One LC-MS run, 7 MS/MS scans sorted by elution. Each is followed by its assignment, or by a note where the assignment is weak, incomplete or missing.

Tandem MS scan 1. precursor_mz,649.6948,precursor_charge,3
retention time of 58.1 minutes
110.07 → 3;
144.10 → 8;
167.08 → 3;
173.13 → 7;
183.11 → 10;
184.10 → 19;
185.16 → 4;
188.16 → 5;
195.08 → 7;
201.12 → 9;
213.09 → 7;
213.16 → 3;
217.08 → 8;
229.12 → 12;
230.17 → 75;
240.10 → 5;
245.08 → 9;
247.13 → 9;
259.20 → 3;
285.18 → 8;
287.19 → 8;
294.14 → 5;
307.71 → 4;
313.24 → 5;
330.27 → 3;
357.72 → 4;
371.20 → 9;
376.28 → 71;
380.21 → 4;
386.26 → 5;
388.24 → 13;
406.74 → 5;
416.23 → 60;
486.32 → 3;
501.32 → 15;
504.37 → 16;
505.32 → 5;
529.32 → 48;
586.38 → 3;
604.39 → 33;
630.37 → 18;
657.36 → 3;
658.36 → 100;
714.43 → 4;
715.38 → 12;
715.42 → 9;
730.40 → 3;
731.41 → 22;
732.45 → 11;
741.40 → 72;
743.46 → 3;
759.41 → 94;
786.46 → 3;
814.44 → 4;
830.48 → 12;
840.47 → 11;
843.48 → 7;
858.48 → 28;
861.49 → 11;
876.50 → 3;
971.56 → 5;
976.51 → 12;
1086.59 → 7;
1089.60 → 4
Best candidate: [TMT6plex]-GELETVLDEQK[Succinyl]K[TMT6plex] (prob. 90%)
Modified residues: a TMT 6/10/11-plex tag on the N-terminus, succinylation on K11 and a TMT 6/10/11-plex tag on K12
Protein: p54 protein (p54, O49927)
Residues: 249-260
Protein's organism: Pisum sativum
Neutral mass: 1946.063 Da
Peak annotations:
m/z 173.13: int(TV-CO)
m/z 183.11: int(TV-H2O)
m/z 185.16: int(VL-CO)
m/z 201.12: int(TV)
m/z 213.16: int(VL)
m/z 217.08: int(DE-CO)
m/z 229.12: int(LD)
m/z 230.17: cleaved tag
m/z 245.08: int(DE)
m/z 259.20: a1
m/z 287.19: b1
m/z 376.28: y1
m/z 388.24: a2
m/z 416.23: b2
m/z 501.32: a3
m/z 529.32: b3
m/z 586.38: y2-H2O
m/z 604.39: y2
m/z 630.37: a4
m/z 658.36: b4
m/z 714.43: y3-H2O
m/z 715.42: y3-NH3
m/z 731.41: a5
m/z 732.45: y3
m/z 741.40: b5-H2O
m/z 759.41: b5
m/z 830.48: a6
m/z 840.47: b6-H2O
m/z 843.48: y4-H2O
m/z 858.48: b6
m/z 861.49: y4
m/z 971.56: b7
m/z 976.51: y5
m/z 1086.59: b8
m/z 1089.60: y6

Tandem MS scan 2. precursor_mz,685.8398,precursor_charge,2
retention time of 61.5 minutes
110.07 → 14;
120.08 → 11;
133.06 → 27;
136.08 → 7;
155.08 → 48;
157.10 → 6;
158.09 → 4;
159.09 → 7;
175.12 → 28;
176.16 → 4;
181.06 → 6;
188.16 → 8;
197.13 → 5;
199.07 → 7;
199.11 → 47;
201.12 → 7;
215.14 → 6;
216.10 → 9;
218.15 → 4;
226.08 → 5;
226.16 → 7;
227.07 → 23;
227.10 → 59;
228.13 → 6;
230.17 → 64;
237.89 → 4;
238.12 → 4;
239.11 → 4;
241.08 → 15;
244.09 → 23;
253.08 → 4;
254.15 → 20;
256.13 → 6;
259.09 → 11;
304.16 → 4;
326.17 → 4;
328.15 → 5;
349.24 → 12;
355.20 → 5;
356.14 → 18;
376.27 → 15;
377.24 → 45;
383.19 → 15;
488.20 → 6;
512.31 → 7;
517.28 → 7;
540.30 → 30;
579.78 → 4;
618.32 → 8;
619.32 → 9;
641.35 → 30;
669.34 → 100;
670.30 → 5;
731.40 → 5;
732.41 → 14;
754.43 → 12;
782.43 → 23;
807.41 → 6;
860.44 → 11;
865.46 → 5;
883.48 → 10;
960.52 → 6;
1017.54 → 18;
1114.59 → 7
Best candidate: [TMT6plex]-FYEITPEEN (prob. 98%)
Modified residues: a TMT 6/10/11-plex tag on the N-terminus
Protein: Cupin type-1 domain-containing protein (KIW84_056028, A0A9D4X1R0)
Residues: 270-278
Protein's organism: Pisum sativum
Neutral mass: 1369.665 Da
Peak annotations:
m/z 120.08: Imm-F
m/z 133.06: y1
m/z 136.08: Imm-Y
m/z 230.17: cleaved tag
m/z 244.09: y2-H2O
m/z 328.15: int(TPE)
m/z 349.24: a1
m/z 356.14: int(PEE)
m/z 377.24: b1
m/z 488.20: y4
m/z 512.31: a2
m/z 540.30: b2
m/z 641.35: a3
m/z 669.34: b3
m/z 754.43: a4
m/z 782.43: b4
m/z 865.46: b5-H2O
m/z 883.48: b5

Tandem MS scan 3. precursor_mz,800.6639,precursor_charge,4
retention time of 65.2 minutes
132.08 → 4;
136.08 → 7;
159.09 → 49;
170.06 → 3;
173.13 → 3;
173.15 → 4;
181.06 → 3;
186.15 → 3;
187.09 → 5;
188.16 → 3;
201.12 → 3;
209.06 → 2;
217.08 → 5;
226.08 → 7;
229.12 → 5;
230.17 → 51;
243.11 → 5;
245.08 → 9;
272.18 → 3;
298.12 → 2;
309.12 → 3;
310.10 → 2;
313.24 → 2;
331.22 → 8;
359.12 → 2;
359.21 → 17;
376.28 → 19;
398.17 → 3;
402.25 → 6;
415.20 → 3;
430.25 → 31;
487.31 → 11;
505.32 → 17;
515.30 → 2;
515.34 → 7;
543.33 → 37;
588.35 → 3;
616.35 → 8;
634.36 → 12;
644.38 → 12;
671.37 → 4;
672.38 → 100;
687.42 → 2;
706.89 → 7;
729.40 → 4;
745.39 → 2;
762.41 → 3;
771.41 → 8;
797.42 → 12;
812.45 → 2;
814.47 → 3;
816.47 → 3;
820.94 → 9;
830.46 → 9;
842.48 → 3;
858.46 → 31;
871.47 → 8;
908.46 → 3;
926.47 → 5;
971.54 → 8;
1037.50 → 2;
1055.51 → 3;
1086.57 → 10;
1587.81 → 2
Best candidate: [TMT6plex]-EALEWLDENQTVEK[TMT6plex]EEYEEK[TMT6plex] picked at isotope +1 (prob. 95%)
Modified residues: a TMT 6/10/11-plex tag on the N-terminus, a TMT 6/10/11-plex tag on K14 and a TMT 6/10/11-plex tag on K20
Protein: Luminal-binding protein 4 (KIW84_070671, A0A9D4ZUR5)
Residues: 622-641
Protein's organism: Pisum sativum
Neutral mass: 3198.626 Da (M+1 peak)
Peak annotations:
m/z 136.08: Imm-Y
m/z 159.09: Imm-W
m/z 173.13: int(TV-CO)
m/z 201.12: int(TV)
m/z 217.08: int(DE-CO)
m/z 229.12: int(LD)
m/z 230.17: cleaved tag
m/z 243.11: int(NQ)
m/z 245.08: int(DE)
m/z 331.22: a1
m/z 359.12: int(DEN)
m/z 359.21: b1
m/z 376.28: y1
m/z 402.25: a2
m/z 415.20: int(WLD)
m/z 430.25: b2
m/z 487.31: y2-H2O
m/z 505.32: y2
m/z 515.34: a3
m/z 543.33: b3
m/z 616.35: y3-H2O
m/z 634.36: y3
m/z 644.38: a4
m/z 672.38: b4
m/z 687.42: int(TVEK[TMT6plex])
m/z 706.89: y7²⁺
m/z 745.39: int(EK[TMT6plex]EE)
m/z 762.41: y8-H2O²⁺
m/z 771.41: y8²⁺
m/z 797.42: y4
m/z 820.94: y9²⁺
m/z 830.46: a5
m/z 858.46: b5
m/z 871.47: y10²⁺
m/z 908.46: y5-H2O
m/z 926.47: y5
m/z 971.54: b6
m/z 1037.50: y6-H2O
m/z 1055.51: y6
m/z 1086.57: b7

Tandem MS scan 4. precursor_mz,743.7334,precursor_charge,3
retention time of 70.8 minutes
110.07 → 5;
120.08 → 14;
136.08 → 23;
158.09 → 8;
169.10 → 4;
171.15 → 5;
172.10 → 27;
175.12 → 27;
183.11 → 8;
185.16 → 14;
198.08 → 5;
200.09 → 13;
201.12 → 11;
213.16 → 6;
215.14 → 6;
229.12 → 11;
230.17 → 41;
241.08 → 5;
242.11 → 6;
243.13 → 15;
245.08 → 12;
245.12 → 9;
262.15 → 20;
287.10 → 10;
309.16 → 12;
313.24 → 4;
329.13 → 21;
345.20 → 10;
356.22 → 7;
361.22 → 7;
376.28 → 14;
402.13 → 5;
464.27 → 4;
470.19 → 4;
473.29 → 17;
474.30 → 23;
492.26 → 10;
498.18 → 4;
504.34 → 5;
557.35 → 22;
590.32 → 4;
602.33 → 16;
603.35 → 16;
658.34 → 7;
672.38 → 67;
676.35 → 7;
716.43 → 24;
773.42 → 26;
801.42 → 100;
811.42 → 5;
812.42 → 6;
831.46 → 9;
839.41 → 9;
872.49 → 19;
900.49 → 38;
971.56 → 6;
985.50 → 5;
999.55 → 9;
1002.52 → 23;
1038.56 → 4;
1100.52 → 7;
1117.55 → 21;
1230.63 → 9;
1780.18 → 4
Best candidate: [TMT6plex]-VK[Succinyl]DEVVLDGNDIELVSR (prob. 90%)
Modified residues: a TMT 6/10/11-plex tag on the N-terminus and succinylation on K2
Neutral mass: 2228.178 Da
Peak annotations:
m/z 158.09: y1-NH3
m/z 175.12: y1
m/z 185.16: int(VL-CO)
m/z 201.12: int(EV-CO)
m/z 213.16: int(VL)
m/z 215.14: int(IE-CO)
m/z 229.12: int(EV)
m/z 230.17: cleaved tag
m/z 243.13: int(IE)
m/z 245.08: int(DE)
m/z 245.12: y2-NH3
m/z 262.15: y2
m/z 287.10: int(DGN)
m/z 356.22: int(IEL)
m/z 361.22: y3
m/z 402.13: int(DGND)
m/z 474.30: y4
m/z 557.35: b2
m/z 603.35: y5
m/z 672.38: b3
m/z 716.43: y6
m/z 773.42: a4
m/z 801.42: b4
m/z 831.46: y7
m/z 872.49: a5
m/z 900.49: b5
m/z 971.56: a6
m/z 985.50: y9-NH3
m/z 999.55: b6
m/z 1002.52: y9
m/z 1100.52: y10-NH3
m/z 1117.55: y10
m/z 1230.63: y11

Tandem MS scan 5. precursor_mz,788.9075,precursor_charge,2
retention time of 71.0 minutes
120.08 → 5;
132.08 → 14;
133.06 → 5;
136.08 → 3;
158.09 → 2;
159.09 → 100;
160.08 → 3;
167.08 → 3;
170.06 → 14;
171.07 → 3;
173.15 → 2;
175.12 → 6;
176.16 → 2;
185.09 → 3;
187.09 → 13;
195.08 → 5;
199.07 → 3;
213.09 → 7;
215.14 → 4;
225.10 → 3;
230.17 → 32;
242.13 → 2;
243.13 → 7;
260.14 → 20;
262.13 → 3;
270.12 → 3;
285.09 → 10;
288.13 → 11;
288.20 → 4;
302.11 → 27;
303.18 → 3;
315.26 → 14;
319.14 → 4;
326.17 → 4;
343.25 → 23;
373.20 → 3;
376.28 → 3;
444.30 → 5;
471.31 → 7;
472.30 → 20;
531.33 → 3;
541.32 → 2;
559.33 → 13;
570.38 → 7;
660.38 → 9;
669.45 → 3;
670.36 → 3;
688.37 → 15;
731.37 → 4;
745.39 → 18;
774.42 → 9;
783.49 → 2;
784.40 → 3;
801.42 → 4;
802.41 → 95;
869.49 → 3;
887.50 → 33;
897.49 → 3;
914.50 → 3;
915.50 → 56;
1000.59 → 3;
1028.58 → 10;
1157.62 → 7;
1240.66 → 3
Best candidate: [TMT6plex]-IESEGGLIETWN (prob. 99%)
Modified residues: a TMT 6/10/11-plex tag on the N-terminus
Neutral mass: 1575.800 Da
Peak annotations:
m/z 133.06: y1
m/z 159.09: Imm-W
m/z 215.14: int(IE-CO)
m/z 230.17: cleaved tag
m/z 243.13: int(IE)
m/z 260.14: int(TW-CO)
m/z 270.12: int(TW-H2O)
m/z 288.13: int(TW)
m/z 302.11: y2-NH3
m/z 315.26: a1
m/z 319.14: y2
m/z 343.25: b1
m/z 444.30: a2
m/z 472.30: b2
m/z 531.33: a3
m/z 541.32: b3-H2O
m/z 559.33: b3
m/z 660.38: a4
m/z 670.36: b4-H2O
m/z 688.37: b4
m/z 745.39: b5
m/z 774.42: a6
m/z 784.40: b6-H2O
m/z 802.41: b6
m/z 887.50: a7
m/z 897.49: b7-H2O
m/z 915.50: b7
m/z 1000.59: a8
m/z 1028.58: b8
m/z 1157.62: b9
m/z 1240.66: b10-H2O

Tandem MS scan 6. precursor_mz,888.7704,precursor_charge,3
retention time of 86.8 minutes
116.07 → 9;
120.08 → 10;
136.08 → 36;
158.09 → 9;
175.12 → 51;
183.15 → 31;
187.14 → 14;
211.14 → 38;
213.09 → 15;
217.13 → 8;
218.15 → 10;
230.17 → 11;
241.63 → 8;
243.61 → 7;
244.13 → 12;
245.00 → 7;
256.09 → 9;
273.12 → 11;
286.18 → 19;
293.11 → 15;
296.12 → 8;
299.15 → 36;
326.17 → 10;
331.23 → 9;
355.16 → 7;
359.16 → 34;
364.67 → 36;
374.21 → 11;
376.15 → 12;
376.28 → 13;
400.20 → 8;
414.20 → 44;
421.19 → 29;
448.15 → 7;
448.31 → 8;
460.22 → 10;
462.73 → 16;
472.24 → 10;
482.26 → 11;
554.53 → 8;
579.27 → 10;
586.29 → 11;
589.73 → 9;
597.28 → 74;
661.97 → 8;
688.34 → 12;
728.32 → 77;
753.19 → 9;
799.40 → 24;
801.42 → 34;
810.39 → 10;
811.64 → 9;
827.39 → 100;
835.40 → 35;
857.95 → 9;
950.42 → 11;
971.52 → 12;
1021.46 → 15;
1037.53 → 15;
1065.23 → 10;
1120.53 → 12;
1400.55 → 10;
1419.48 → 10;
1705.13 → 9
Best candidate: [TMT6plex]-DHDMVPLYETLVADSVLDMDR picked at isotope +1 (prob. 99%)
Modified residues: a TMT 6/10/11-plex tag on the N-terminus
Neutral mass: 2663.289 Da (M+1 peak)
Peak annotations:
m/z 136.08: Imm-Y
m/z 158.09: y1-NH3
m/z 175.12: y1
m/z 183.15: int(PL-CO)
m/z 211.14: int(PL)
m/z 230.17: cleaved tag
m/z 241.63: b2²⁺
m/z 273.12: y2-NH3
m/z 293.11: int(YE)
m/z 299.15: b3²⁺
m/z 364.67: b4²⁺
m/z 374.21: int(PLY)
m/z 414.20: b5²⁺
m/z 421.19: y3
m/z 462.73: b6²⁺
m/z 482.26: b2
m/z 579.27: b3-H2O
m/z 597.28: b3
m/z 728.32: b4
m/z 799.40: a5
m/z 827.39: b5
m/z 835.40: y7
m/z 1021.46: y9
m/z 1037.53: b7
m/z 1120.53: y10

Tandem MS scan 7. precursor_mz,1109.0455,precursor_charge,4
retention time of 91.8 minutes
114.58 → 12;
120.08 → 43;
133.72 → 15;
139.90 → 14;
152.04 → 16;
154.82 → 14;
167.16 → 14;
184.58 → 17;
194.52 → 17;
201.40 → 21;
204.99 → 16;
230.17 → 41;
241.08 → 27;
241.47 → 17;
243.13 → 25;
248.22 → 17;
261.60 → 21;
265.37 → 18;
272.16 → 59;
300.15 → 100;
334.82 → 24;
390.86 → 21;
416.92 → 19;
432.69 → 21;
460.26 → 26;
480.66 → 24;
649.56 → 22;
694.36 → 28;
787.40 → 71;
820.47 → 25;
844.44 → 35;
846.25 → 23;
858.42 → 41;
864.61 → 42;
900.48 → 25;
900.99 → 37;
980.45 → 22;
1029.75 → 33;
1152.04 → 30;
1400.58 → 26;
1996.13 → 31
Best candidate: [TMT6plex]-TEPWDGK[TMT6plex]DGEIIEEDEFSLEELMGEDASSK[TMT6plex]DEL picked at isotope +3 (prob. 60%)
Neutral mass: 4432.153 Da (M+3 peak)
Peak annotations:
m/z 120.08: Imm-F
m/z 230.17: cleaved tag
m/z 243.13: y2-H2O
m/z 300.15: int(GEI)
m/z 460.26: b2
m/z 694.36: b8²⁺
m/z 787.40: b10²⁺
m/z 820.47: y5
m/z 858.42: b5
m/z 900.48: b12²⁺
m/z 900.99: b12²⁺ iso1

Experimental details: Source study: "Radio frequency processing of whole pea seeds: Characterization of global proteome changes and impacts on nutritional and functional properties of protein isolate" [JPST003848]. Source organism: Lathyrus oleraceus subsp. oleraceus. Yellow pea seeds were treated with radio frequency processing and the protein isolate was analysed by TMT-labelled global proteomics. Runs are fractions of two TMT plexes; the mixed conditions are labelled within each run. Proteolysis was carried out with trypsin. Which instrument and fragmentation? Q Exactive and HCD.